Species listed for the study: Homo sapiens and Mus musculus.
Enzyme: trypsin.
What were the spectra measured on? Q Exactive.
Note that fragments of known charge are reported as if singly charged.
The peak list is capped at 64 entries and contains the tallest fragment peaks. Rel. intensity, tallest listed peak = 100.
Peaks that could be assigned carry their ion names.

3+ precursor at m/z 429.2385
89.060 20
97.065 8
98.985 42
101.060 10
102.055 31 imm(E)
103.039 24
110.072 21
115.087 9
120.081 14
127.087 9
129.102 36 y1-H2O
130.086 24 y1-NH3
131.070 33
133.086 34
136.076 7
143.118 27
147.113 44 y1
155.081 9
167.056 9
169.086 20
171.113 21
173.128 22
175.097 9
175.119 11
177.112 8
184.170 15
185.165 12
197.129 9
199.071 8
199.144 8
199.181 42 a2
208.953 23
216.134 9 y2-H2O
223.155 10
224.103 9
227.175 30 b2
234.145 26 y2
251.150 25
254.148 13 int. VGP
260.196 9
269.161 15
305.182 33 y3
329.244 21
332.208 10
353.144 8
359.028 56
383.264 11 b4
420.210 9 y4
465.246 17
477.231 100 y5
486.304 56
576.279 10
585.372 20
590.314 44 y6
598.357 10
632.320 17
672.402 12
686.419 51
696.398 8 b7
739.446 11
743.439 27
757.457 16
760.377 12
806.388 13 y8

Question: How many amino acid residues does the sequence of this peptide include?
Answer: 13 residues.

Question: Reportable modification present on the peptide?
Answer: No, none.

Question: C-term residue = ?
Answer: K = lysine.

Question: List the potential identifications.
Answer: ILVGPSEIGDASK
Conf.: almost certain
Also possible: none

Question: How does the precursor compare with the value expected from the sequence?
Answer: Taking 429.2381 as the calculated m/z, the error equals +0.9 ppm.